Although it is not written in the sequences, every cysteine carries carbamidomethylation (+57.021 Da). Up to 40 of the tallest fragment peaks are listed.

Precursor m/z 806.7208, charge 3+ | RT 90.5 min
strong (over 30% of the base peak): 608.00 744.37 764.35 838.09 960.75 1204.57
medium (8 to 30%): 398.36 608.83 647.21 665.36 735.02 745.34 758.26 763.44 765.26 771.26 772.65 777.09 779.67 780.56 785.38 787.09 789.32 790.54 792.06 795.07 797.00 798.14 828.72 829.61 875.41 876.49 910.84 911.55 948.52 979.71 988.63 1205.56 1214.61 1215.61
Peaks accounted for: 608.00 = y11 2+; 647.21 = y6; 744.37 = y7; 745.34 = y7 M+1; 763.44 = b13-H2O 2+; 772.65 = b13 2+; 779.67 = y14 2+; 838.09 = b14 2+; 875.41 = y8; 876.49 = y8 M+1; 948.52 = b17-H2O 2+; 988.63 = y9; 1204.57 = b10; 1205.56 = b10 M+1; 1214.61 = y11; 1215.61 = y11 M+1
Best match: VCKDMNLTLEPEIMPAATDNR [high]
Mods: only the fixed ones; Chemical formula: C100H168N28O35S3; Error: +0.7 ppm; Intensity explained: 49%; Bonds covered: 6 of 20; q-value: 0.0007; Protein match: Aminoacylase-1 (ACY1, Q03154); Protein positions: 330-350

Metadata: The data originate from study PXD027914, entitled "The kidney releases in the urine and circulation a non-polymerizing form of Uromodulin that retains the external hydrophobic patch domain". Sample: Homo sapiens. The sample: method: Orbitrap Fusion Lumos, trypsin digest, CID. Digested with trypsin. Precursor fragmentation: CID. Fragment masses are of low resolution, good to about 0.5 m/z.